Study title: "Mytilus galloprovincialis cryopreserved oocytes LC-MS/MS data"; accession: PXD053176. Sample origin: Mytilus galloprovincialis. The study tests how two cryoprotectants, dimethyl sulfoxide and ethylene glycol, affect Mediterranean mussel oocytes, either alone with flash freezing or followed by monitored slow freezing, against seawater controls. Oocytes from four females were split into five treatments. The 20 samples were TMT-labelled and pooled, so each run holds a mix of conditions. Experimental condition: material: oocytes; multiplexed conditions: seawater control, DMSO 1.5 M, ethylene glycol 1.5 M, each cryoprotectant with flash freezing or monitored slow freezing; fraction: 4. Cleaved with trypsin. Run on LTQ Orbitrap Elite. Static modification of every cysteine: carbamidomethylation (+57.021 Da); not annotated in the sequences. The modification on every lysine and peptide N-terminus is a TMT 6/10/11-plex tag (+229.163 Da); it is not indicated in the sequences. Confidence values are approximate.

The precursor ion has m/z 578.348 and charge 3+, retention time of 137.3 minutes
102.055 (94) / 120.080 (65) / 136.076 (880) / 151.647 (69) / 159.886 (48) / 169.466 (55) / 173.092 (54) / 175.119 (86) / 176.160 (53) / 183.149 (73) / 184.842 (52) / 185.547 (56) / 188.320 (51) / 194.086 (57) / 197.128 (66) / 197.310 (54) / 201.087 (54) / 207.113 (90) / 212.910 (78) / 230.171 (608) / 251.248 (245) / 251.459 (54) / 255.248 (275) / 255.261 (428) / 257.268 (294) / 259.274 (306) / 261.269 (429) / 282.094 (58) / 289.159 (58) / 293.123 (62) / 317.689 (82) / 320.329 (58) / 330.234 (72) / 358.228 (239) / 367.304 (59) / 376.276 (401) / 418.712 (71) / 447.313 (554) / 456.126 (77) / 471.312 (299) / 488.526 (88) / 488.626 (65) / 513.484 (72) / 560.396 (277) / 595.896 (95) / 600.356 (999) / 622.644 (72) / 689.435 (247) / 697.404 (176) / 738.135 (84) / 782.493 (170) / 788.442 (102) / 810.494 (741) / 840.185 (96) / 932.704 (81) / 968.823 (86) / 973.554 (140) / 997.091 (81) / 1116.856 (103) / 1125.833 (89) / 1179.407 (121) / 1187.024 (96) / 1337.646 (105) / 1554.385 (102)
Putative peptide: QIEPIYAELAK, 99%
PTMs: only the fixed ones; Elemental formula: C75[13C]8H135N15[15N]2O22; Theoretical neutral mass: 1732.0177 Da; Intensity explained: 54%; Bonds covered: 10 of 10; Precursor neutral mass: 1732.022 Da
Assignments: 102.055 -> E immonium | 136.076 -> Y immonium | 173.092 -> internal AE-28 | 201.087 -> internal AE | 230.171 -> whole tag | 330.234 -> a1 | 358.228 -> b1 | 376.276 -> y1 | 447.313 -> y2 | 471.312 -> b2 | 560.396 -> y3 | 600.356 -> b3 | 689.435 -> y4 | 697.404 -> b4 | 782.493 -> a5 | 810.494 -> b5 | 973.554 -> b6